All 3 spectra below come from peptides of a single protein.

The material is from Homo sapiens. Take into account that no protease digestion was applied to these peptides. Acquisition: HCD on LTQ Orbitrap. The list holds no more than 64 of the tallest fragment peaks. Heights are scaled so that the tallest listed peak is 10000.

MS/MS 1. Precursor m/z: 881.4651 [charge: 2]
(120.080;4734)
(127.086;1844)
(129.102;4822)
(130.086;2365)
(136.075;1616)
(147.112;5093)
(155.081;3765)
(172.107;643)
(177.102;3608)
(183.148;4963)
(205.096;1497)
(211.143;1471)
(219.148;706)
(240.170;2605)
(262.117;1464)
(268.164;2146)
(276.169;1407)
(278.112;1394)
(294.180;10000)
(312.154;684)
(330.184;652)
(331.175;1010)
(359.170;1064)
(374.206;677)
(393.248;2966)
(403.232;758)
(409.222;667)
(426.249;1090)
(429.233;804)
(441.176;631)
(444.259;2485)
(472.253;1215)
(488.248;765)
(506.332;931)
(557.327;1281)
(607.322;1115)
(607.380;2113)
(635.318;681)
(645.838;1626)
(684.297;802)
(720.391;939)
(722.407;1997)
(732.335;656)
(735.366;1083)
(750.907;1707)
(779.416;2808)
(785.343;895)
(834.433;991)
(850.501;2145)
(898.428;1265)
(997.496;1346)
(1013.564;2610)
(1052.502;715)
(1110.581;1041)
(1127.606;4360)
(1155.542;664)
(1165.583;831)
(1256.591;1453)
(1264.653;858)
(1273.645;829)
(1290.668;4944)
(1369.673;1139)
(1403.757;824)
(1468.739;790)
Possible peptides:
* GFGPIYNYKDTIVFK (0.99)
Peak labels: {"294.18": "y2", "147.11": "y1", "183.15": "internal PI-CO", "1290.67": "y10", "129.10": "y1-H2O", "120.08": "immonium F", "1127.61": "y9", "155.08": "internal GP", "177.10": "a2", "393.25": "y3", "779.42": "y13++", "1013.56": "y8", "444.26": "a5", "130.09": "y1-NH3", "268.16": "internal GPI", "850.50": "y7", "607.38": "y5", "722.41": "y6", "127.09": "internal GP-CO", "750.91": "y12++", "645.84": "y10++", "136.08": "immonium Y", "205.10": "b2", "211.14": "internal PI", "262.12": "b3", "1256.59": "b11", "276.17": "y2-H2O", "278.11": "internal YN", "472.25": "b5", "1369.67": "b12", "607.32": "a6", "359.17": "b4", "1110.58": "y9-NH3", "331.18": "a4", "506.33": "y4", "1273.65": "y10-NH3", "1403.76": "y11", "429.23": "internal DTIV", "1468.74": "b13", "488.25": "internal PIYN", "635.32": "b6", "374.21": "internal PIY", "1155.54": "b10", "732.34": "b7-NH3", "441.18": "internal YNY"}

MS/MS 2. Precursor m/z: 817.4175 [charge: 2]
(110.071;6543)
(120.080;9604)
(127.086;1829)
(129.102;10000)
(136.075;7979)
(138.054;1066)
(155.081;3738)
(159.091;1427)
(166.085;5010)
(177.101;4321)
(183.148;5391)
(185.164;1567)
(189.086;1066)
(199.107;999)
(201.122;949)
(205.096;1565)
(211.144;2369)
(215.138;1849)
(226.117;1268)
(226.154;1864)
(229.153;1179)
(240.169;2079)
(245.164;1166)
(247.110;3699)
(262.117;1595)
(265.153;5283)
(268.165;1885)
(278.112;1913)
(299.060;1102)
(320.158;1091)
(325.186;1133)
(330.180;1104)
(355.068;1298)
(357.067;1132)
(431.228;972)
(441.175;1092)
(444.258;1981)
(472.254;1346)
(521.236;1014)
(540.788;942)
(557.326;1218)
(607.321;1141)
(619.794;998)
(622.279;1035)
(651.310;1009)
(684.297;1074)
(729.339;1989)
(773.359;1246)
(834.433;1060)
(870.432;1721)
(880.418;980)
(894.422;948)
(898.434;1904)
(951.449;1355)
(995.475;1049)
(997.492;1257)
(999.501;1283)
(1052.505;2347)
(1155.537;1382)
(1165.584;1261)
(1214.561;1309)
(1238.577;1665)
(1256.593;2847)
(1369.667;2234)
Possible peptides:
* GFGPIYNYKDTIVF (0.99)
Peak labels: {"120.08": "immonium F", "136.08": "immonium Y", "265.15": "y2", "166.09": "y1", "177.10": "a2", "1256.59": "b11", "1369.67": "b12", "444.26": "a5", "268.17": "internal GPI", "1238.58": "b11-H2O", "262.12": "b3", "205.10": "b2", "1155.54": "b10", "472.25": "b5", "999.50": "y8", "441.18": "internal YNY", "521.24": "internal NYKD", "651.31": "internal PIYNY", "619.79": "b11-H2O++", "431.23": "internal GPIY", "894.42": "b8-H2O"}

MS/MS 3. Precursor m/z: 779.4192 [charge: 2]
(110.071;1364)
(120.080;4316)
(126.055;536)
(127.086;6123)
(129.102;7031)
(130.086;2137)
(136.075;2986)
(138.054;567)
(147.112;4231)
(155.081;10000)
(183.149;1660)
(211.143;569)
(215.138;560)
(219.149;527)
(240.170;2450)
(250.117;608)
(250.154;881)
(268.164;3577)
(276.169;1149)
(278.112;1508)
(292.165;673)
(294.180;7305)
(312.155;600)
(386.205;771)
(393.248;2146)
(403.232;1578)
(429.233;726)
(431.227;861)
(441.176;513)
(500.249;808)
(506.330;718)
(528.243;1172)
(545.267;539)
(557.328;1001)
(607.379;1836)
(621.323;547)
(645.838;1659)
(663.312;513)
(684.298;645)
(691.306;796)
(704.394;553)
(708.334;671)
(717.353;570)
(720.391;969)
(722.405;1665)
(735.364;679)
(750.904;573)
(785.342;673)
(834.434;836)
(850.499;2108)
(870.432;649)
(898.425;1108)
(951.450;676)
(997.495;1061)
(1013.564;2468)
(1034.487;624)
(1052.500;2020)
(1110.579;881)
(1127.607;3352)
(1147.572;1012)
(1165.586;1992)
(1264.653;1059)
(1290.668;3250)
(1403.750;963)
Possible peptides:
* GPIYNYKDTIVFK (0.99)
Peak labels: {"155.08": "b2", "294.18": "y2", "129.10": "y1-H2O", "127.09": "a2", "120.08": "immonium F", "147.11": "y1", "268.16": "b3", "1127.61": "y9", "1290.67": "y10", "136.08": "immonium Y", "1013.56": "y8", "240.17": "a3", "393.25": "y3", "130.09": "y1-NH3", "850.50": "y7", "1052.50": "b9", "1165.59": "b10", "607.38": "y5", "722.41": "y6", "183.15": "internal PI-CO", "645.84": "y10++", "403.23": "a4", "278.11": "internal YN", "528.24": "b5-NH3", "276.17": "y2-H2O", "1264.65": "b11", "1147.57": "b10-H2O", "1403.75": "y11", "250.15": "b3-H2O", "1110.58": "y9-NH3", "431.23": "b4", "691.31": "b6-NH3", "429.23": "internal DTIV", "506.33": "y4", "951.45": "b8", "292.17": "internal YK", "708.33": "b6", "1034.49": "b9-H2O", "250.12": "internal YN-CO", "750.90": "y12++", "211.14": "internal PI", "215.14": "internal TI", "704.39": "y6-H2O", "545.27": "b5", "441.18": "internal YNY"}

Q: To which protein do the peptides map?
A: C4b-binding protein alpha chain (C4BPA, P04003).

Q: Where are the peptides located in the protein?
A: GFGPIYNYKDTIVF (252-265), GFGPIYNYKDTIVFK (252-266), GPIYNYKDTIVFK (254-266).

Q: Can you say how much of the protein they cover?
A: The covered part amounts to 15 of 597 residues (3%).